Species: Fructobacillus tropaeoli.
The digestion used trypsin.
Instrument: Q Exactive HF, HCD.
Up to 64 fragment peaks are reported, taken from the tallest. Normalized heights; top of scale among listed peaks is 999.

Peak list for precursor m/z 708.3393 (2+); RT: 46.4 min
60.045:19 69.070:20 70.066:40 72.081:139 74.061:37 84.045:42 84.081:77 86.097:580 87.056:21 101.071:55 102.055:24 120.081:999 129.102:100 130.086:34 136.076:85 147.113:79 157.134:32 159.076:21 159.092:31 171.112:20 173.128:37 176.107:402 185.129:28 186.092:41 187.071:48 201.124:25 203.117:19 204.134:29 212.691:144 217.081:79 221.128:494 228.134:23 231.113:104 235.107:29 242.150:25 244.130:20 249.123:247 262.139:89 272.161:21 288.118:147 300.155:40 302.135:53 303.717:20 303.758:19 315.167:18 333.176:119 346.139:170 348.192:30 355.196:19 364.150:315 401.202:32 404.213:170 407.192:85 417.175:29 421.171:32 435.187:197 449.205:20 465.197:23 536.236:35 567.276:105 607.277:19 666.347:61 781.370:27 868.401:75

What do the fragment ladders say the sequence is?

The neutral mass calculated from the precursor m/z 708.3393 and charge 2+ is 1414.664 Da.

y series, reading in from the C-terminus, initial value water plus a proton (19.018):
y1 147.113: +128.095 = K
y2 262.139: +115.026 = D
y3 333.176: +71.037 = A
y4 404.213: +71.037 = A
y5 567.276: +163.063 = Y
y6 666.347: +99.071 = V
y7 781.370: +115.023 = D
y8 868.401: +87.031 = S
Remaining mass between the last y ion and MH+: 547.27 = a stretch of undetermined residues

b series from the N-terminal end, starting value H+ (1.007):
b2 249.123: +248.116 = a gap, perhaps F + T
b3 364.150: +115.027 = D
b4 435.187: +71.037 = A

From b 435.187, y 868.401 and the neutral mass: 113.09 = L/I

What the steps support is <gap 248.116>DALSDVYAADK; they leave the rest open. L = Leu or Ile.

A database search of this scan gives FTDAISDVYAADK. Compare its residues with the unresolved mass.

248.116 Da is FT, whose residues add up to 248.116.
Peptide mass: 1414.662 Da (calculated).

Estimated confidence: confident, 99%
Annotated peaks: y1 at 147.11, y2 at 262.14, y3 at 333.18, y4 at 404.21, y5 at 567.28, y6 at 666.35, y7 at 781.37, y8 at 868.40, b2 at 249.12, b3 at 364.15, b4 at 435.19, y1-18 at 129.10, y1-17 at 130.09, y2-18 at 244.13, y3-18 at 315.17, b2-18 at 231.11, b3-18 at 346.14, b4-18 at 417.18, a2 at 221.13, a4 at 407.19, AI-28 internal at 157.13, DA-28 internal at 159.08, IS-28 internal at 173.13, AI internal at 185.13, DA internal at 187.07, IS internal at 201.12, TD internal at 217.08, YA internal at 235.11, AIS internal at 272.16, TDA internal at 288.12, DAI internal at 300.16, SDV internal at 302.14, TDAI internal at 401.20, YAAD internal at 421.17, DVYA internal at 449.21, SDVY internal at 465.20, immonium S at 60.05, immonium V at 72.08, immonium T at 74.06, immonium K-17 at 84.08, immonium L/I at 86.10, immonium F at 120.08, immonium Y at 136.08